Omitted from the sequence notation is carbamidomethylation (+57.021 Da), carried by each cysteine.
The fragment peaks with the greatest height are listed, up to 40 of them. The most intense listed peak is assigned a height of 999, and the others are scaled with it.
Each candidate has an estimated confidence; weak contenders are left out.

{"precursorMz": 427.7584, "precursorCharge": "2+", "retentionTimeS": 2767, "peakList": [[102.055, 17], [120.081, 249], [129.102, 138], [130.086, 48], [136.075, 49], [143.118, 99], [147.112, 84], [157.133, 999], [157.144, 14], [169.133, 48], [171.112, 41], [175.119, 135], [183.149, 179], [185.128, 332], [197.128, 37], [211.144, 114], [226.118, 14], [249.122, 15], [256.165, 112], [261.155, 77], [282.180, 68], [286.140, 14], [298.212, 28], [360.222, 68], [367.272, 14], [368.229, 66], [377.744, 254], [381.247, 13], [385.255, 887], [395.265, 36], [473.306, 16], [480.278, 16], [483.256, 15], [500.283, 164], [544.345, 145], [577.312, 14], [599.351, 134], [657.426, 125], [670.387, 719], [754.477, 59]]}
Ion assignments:
ion	m/z
y1 +R	175.119
y3 +PI	385.255
y4 +D	500.283
y5 +V	599.351
y6 +A	670.387
b2 +AI	185.128
b3 +A	256.165
y3-NH3	368.229
y4-NH3	483.256
a2	157.133
int(AV-CO)	143.118
int(AV)	171.112
int(PI-CO)	183.149
int(PI)	211.144
int(AVD)	286.140
First choice: AIAVDPIR
Reliability: 98%
Modified residues: none
Elemental formula: C38H67N11O11
Explained intensity: 71%
Bonds covered: 5 of 7
Likely co-fragmented peptide: VPLAIVNK (2+), giving y1 147.112, b2 197.128, y2 261.155, y3 360.222, b4 381.247, y4 473.306, y5 544.345, y6 657.426, y7 754.477

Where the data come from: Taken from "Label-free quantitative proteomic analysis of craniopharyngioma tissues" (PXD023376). The sample is from Homo sapiens. The sample: material: tumor tissue; clinical group: adamantinomatous craniopharyngioma. Digestion protease: trypsin. Acquired on Q Exactive Plus with HCD.